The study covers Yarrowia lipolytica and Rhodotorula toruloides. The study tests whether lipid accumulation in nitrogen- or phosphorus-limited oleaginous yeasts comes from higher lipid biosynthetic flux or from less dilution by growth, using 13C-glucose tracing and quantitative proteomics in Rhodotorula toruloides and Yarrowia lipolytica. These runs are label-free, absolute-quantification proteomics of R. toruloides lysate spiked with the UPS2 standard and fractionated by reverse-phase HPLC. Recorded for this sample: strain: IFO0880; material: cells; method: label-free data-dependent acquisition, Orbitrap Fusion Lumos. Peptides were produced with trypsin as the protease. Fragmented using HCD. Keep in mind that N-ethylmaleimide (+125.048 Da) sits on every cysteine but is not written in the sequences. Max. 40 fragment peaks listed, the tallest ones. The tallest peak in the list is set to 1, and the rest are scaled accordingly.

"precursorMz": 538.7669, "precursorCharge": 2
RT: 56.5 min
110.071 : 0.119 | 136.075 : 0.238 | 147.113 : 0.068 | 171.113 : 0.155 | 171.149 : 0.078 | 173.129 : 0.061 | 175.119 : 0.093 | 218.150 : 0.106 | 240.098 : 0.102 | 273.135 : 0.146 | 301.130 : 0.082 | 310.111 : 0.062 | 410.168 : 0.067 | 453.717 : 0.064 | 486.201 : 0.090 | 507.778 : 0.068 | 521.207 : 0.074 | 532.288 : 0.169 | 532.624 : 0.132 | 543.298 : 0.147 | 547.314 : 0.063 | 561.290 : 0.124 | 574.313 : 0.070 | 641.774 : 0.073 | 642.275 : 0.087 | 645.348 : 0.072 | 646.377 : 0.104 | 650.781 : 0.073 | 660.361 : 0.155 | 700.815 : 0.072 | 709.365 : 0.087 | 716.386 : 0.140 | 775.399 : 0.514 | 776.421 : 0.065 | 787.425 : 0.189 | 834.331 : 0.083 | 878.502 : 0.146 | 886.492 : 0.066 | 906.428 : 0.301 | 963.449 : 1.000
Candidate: IGMDVDLDAK - very strong, 99%
Elemental formula: C45H77N11O17S
Theoretical neutral mass: 1075.5220 Da
Precursor mass error: -2.5 ppm
Measured neutral mass: 1075.519 Da
Assignments: 147.113 [y1], 218.150 [y2], 561.290 [y5], 660.361 [y6], 906.428 [y8], 453.717 [y8^2+], 963.449 [y9], 171.113 [b2]